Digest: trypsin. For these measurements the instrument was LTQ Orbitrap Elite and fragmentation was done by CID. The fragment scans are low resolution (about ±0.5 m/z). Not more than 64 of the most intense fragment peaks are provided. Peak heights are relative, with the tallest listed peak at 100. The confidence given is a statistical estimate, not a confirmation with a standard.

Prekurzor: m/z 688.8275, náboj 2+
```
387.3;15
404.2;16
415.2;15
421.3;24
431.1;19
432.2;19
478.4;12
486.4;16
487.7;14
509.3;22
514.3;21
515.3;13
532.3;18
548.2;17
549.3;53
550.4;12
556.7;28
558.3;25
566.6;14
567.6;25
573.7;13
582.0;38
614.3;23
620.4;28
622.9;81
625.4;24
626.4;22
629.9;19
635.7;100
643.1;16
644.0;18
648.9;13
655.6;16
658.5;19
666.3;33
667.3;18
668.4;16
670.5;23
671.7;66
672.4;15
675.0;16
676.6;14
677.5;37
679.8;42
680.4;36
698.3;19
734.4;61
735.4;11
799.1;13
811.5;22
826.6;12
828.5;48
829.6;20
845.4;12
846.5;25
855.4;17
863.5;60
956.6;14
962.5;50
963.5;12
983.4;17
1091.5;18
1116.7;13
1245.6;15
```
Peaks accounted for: 421.3 [y3 +C[+57.0215]QN]; 549.3 [y4 +K]; 620.4 [y5 +A]; 734.4 [y6 +N]; 863.5 [y7 +E]; 962.5 [y8 +V]; 1091.5 [y9 +E]; 582.0 [y10++ +A]; 514.3 [b5]; 828.5 [b8 +ENA]; 956.6 [b9 +K]; 1116.7 [b10 +C[+57.0215]]; 622.9 [b11++ +Q]; 404.2 [y3-NH3]; 532.3 [y4-NH3]; 845.4 [y7-H2O]; 1245.6 [y11-H2O]; 625.4 [b6-H2O]; 811.5 [b8-NH3]; 387.3 [a4]; 486.4 [a5]; 679.8 [parent-H2O++]; 550.4 [y4 iso1]; 735.4 [y6 iso1]; 829.6 [b8 iso1]; 963.5 [y8 iso1]
Candidate: LTAEVENAKC[+57.0215]QN (confidence 0.99)
Elemental formula: C55H93N17O22S; Calculated mass: 1375.6402 Da; Precursor error: +0.2 ppm; Specificity: one end was not made by the enzyme; Order not shown by the fragments: L1-T2